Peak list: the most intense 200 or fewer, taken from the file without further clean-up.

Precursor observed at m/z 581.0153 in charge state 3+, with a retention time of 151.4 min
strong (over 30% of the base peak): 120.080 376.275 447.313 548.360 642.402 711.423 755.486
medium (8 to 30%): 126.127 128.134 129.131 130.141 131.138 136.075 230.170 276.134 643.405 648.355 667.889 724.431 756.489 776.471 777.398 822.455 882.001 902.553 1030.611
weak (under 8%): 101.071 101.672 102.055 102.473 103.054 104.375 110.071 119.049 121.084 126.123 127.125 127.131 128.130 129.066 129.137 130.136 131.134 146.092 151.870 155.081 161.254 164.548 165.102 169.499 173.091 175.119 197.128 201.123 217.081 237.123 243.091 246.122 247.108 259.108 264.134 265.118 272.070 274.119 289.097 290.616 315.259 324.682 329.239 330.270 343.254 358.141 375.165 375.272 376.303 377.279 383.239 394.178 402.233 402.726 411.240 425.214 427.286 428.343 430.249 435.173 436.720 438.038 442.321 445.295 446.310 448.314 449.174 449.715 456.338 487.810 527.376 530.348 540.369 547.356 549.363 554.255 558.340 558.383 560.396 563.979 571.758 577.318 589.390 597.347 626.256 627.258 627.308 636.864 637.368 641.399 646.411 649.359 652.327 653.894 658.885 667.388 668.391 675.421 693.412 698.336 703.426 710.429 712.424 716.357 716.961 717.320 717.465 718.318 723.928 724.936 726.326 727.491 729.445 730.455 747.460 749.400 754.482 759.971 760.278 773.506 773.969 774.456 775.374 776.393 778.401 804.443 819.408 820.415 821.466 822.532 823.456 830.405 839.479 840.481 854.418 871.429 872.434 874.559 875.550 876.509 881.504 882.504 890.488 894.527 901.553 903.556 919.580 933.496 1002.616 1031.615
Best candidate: (+229.16)-IIADIFQYTAK(+229.16)
Match confidence: 99%
Calculated mass: 1740.0228 Da; Precursor mass error: +0.8 ppm; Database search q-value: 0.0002; Organism: Felis catus
Annotated peaks: 376.275 y(1); 447.313 y(2); 548.360 y(3); 711.423 y(4); 839.479 y(5); 343.254 b(1); 456.338 b(2); 527.376 b(3); 642.402 b(4); 755.486 b(5); 902.553 b(6); 1030.611 b(7); 530.348 y(3)-H2O; 693.412 y(4)-H2O; 821.466 y(5)-H2O; 822.455 y(5)-NH3; 411.240 y(5)-H2O++; 315.259 a(1); 428.343 a(2); 727.491 a(5); 874.559 a(6); 1002.616 a(7); 155.081 int. TA-H2O; 173.091 int. TA; 237.123 int. YT-CO; 247.108 int. YT-H2O; 265.118 int. YT; 276.134 int. FQ; 101.071 Imm-Q; 120.080 Imm-F; 136.075 Imm-Y; 230.170 intact tag; 126.123 reporter; 126.127 reporter; 127.125 reporter; 127.131 reporter; 128.130 reporter; 128.134 reporter; 129.131 reporter; 129.137 reporter; 130.136 reporter; 130.141 reporter; 131.134 reporter; 131.138 reporter; 121.084 Imm-F 13C; 377.279 y(1) 13C; 448.314 y(2) 13C; 549.363 y(3) 13C; 643.405 b(4) 13C; 712.424 y(4) 13C; 756.489 b(5) 13C; 823.456 y(5)-NH3 13C; 840.481 y(5) 13C; 903.556 b(6) 13C; 1031.615 b(7) 13C
Apparently also in the isolation window: (+229.16)-AEFAEISK(+229.16)LVTDLAK(+229.16) [z=4] - 430.249 b(2); 560.396 y(3); 577.318 b(3); 648.355 b(4); 675.421 y(4); 776.471 y(5); 777.398 b(5)

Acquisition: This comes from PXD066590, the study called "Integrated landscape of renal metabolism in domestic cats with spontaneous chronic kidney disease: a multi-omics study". Organism(s): Felis catus. Recorded for this sample: material: kidney medulla. The sample was digested using trypsin. MS/MS acquired on Orbitrap Fusion Lumos.